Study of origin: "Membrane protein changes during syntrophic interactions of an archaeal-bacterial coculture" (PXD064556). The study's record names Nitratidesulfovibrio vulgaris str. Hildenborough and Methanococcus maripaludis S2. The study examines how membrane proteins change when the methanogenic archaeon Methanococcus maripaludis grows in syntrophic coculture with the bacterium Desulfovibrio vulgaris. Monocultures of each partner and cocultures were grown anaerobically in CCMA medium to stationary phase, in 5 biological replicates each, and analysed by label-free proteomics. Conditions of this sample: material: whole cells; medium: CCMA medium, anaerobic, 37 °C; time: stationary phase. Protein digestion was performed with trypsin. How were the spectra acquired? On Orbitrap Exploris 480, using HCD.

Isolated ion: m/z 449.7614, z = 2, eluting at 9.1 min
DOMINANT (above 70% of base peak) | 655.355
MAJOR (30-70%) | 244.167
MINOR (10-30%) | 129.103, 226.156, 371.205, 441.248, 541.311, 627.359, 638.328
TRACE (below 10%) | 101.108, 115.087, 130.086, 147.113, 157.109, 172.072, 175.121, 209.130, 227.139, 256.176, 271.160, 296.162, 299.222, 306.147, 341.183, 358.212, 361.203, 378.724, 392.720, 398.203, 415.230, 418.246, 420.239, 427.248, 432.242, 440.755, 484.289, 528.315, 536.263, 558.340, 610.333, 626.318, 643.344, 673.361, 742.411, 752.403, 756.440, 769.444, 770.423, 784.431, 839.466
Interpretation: RVDLGNPK (0.99)
Chemical formula: C38H67N13O12 | Calculated mass: 897.5032 Da | Precursor mass error: +5.6 ppm | Backbone bonds with an ion: 7 of 7 | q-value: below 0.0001 | Protein: Thiazole synthase (thiG, Q72AA3) | Location: 53-60 | Taxon: Nitratidesulfovibrio vulgaris | Observed mass: 897.508 Da | Stretches of unproven order: none
Peak assignments:
101.108  immonium K
129.103  y1-H2O
130.086  y1-NH3
147.113  y1
172.072  internal-GN
226.156  y2-H2O
227.139  y2-NH3
244.167  y2
256.176  b2
271.160  b5 2+
341.183  y3-NH3
358.212  y3
371.205  b3
398.203  y4-NH3
415.230  y4
440.755  precursor-H2O 2+
441.248  precursor-NH3 2+
484.289  b4
528.315  y5
541.311  b5
626.318  y6-NH3
627.359  a6
638.328  b6-NH3
643.344  y6
655.355  b6
742.411  y7
752.403  b7